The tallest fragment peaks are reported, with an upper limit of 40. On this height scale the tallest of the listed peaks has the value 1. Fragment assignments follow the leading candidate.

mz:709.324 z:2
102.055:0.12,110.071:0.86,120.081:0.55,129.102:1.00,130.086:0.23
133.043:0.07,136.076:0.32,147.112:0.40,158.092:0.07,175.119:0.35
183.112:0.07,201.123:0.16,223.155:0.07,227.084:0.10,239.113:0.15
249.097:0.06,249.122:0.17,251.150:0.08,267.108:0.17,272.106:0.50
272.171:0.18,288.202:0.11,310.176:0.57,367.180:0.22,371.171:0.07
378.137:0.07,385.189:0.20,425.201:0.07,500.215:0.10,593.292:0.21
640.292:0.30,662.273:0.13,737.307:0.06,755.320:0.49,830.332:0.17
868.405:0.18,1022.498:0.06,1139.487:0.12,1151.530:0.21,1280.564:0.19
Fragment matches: 175.119 (y1 +R) | 288.202 (y2 +L) | 1151.530 (y9) | 1280.564 (y10 +E) | 267.108 (b2 +HE) | 158.092 (y1-NH3) | 249.097 (b2-H2O) | 378.137 (b3-H2O) | 239.113 (a2) | 102.055 (immonium E) | 110.071 (immonium H) | 120.081 (immonium F)
Call: HEENFTENELR - 0.90
Mods: none
Elemental formula: C59H88N18O23
Calculated monoisotopic mass: 1416.6270 Da
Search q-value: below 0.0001
Measured neutral mass: 1416.633 Da

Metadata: The sample analysed here came from Schistosoma mansoni. Sample details: material: male head; time: adult, 45 days after mouse infection; sex: male. Digest: trypsin.